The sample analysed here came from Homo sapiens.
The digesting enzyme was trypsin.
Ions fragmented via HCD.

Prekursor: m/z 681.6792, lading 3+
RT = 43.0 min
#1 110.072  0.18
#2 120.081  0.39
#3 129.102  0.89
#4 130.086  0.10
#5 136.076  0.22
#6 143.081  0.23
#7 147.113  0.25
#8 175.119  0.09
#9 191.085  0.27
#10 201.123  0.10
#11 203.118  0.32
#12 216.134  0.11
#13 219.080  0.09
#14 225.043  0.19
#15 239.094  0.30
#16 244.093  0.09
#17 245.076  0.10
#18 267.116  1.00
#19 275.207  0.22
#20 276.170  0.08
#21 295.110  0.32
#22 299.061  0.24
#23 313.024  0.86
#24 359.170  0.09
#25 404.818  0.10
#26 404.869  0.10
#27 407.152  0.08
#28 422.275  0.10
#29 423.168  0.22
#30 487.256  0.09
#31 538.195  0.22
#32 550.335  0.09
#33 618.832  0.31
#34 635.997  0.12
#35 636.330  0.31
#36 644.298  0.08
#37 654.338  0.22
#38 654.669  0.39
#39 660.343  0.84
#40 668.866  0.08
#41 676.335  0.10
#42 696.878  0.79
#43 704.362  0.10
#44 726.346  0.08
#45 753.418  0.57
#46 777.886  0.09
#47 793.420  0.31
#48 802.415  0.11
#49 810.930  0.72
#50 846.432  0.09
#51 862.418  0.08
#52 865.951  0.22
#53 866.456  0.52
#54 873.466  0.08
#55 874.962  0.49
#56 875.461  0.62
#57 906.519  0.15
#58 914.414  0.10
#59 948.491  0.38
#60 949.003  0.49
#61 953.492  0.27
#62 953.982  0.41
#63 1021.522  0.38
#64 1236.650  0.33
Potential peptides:
* M(ox)FQDIGVSKDLNEQFKK 99%
Chemical formula: C90H143N23O29S | Calculated mass: 2042.0143 Da | Precursor error: +0.7 ppm | Cleavages seen: 12 of 16 | Protein match: Cullin-1 (CUL1, Q13616) | Residues: 507-523 | Neutral mass: 2042.016 Da
Marked peaks:
#1 110.072  0.18 ?
#2 120.081  0.39 F immonium
#3 129.102  0.89 y1-H2O
#4 130.086  0.10 y1-NH3
#5 136.076  0.22 ?
#6 143.081  0.23 ?
#7 147.113  0.25 y1
#8 175.119  0.09 ?
#9 191.085  0.27 ?
#10 201.123  0.10 ?
#11 203.118  0.32 ?
#12 216.134  0.11 internal SK
#13 219.080  0.09 ?
#14 225.043  0.19 ?
#15 239.094  0.30 ?
#16 244.093  0.09 internal QD
#17 245.076  0.10 ?
#18 267.116  1.00 a2
#19 275.207  0.22 y2
#20 276.170  0.08 internal FK
#21 295.110  0.32 b2
#22 299.061  0.24 ?
#23 313.024  0.86 ?
#24 359.170  0.09 b3-CH4SO
#25 404.818  0.10 ?
#26 404.869  0.10 ?
#27 407.152  0.08 ?
#28 422.275  0.10 y3
#29 423.168  0.22 b3
#30 487.256  0.09 ?
#31 538.195  0.22 b4
#32 550.335  0.09 y4
#33 618.832  0.31 y10++
#34 635.997  0.12 ?
#35 636.330  0.31 ?
#36 644.298  0.08 b6-CH4SO
#37 654.338  0.22 ?
#38 654.669  0.39 ?
#39 660.343  0.84 precursor-CH4SO+++
#40 668.866  0.08 ?
#41 676.335  0.10 ?
#42 696.878  0.79 y12++
#43 704.362  0.10 ?
#44 726.346  0.08 ?
#45 753.418  0.57 y13++
#46 777.886  0.09 ?
#47 793.420  0.31 y6
#48 802.415  0.11 y14-NH3++
#49 810.930  0.72 y14++
#50 846.432  0.09 ?
#51 862.418  0.08 ?
#52 865.951  0.22 y15-H2O++
#53 866.456  0.52 y15-NH3++
#54 873.466  0.08 ?
#55 874.962  0.49 y15++
#56 875.461  0.62 y15++ iso1
#57 906.519  0.15 ?
#58 914.414  0.10 ?
#59 948.491  0.38 y16++
#60 949.003  0.49 ?
#61 953.492  0.27 ?
#62 953.982  0.41 ?
#63 1021.522  0.38 y8
#64 1236.650  0.33 y10